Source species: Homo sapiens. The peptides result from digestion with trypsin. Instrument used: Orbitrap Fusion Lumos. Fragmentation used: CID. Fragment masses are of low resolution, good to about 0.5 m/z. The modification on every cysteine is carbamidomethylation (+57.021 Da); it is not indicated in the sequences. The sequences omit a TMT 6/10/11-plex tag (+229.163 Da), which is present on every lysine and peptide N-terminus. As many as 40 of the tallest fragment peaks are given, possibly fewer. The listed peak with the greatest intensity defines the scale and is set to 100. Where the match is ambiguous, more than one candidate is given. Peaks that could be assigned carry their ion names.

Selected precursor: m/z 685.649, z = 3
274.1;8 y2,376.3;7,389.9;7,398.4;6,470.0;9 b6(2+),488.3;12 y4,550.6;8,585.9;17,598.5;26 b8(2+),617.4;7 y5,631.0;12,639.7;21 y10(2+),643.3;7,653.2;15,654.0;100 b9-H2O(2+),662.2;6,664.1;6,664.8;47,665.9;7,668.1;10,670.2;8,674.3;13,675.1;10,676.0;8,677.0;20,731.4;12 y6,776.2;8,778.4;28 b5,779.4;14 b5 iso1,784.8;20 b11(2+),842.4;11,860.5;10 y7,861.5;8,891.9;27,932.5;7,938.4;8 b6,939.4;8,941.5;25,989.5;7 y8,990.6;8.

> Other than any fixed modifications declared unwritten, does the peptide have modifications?
The answer is no.

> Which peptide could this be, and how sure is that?
STCSLCQEENEDVVR
Assignment confidence: 0.99

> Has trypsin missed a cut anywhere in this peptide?
None.

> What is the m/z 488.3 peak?
m/z 488.3 is labelled y4, which refers to the last 4 residues (DVVR), charge 1+.

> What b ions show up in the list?
b5, b6, b8 and b11.